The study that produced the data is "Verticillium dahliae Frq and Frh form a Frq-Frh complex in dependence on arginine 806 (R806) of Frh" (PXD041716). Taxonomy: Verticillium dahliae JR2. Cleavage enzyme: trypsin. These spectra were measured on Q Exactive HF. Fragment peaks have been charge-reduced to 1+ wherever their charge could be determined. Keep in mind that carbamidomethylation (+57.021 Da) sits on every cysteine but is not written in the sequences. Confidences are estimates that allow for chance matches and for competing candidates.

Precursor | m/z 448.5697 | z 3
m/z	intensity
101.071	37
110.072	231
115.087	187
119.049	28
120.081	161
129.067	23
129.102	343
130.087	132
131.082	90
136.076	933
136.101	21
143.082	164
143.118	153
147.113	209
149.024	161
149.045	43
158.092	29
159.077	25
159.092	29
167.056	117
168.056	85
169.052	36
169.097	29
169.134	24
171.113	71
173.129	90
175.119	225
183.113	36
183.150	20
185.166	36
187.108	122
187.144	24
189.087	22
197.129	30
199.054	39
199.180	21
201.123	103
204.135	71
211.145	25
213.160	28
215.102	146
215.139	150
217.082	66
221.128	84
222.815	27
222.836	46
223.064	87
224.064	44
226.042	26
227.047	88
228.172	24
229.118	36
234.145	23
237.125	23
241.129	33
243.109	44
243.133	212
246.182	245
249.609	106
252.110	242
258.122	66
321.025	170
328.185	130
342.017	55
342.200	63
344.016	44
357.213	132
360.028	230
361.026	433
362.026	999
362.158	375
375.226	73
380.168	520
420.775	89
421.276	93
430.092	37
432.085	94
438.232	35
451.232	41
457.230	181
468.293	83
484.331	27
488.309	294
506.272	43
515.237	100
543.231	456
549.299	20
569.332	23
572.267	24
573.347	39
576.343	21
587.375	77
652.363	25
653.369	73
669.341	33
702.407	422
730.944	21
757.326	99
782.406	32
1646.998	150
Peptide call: HNQYVDVLEVK, high, 99%
Calculated monoisotopic mass: 1342.6881 Da; Precursor error: -0.6 ppm; Bonds covered: 9 of 10; Measured neutral mass: 1342.687 Da
Explained peaks:
ion	m/z
immonium Q	101.071
immonium H	110.072
y1-H2O	129.102
y1-NH3	130.087
immonium Y	136.076
y1	147.113
y2-H2O	228.172
y2	246.182
b2	252.110
int DVL	328.185
int VLE	342.200
y3-H2O	357.213
b3-H2O	362.158
y3	375.226
b3	380.168
int DVLE	457.230
y4	488.309
a4	515.237
b4	543.231
y5	587.375
y6	702.407
b6	757.326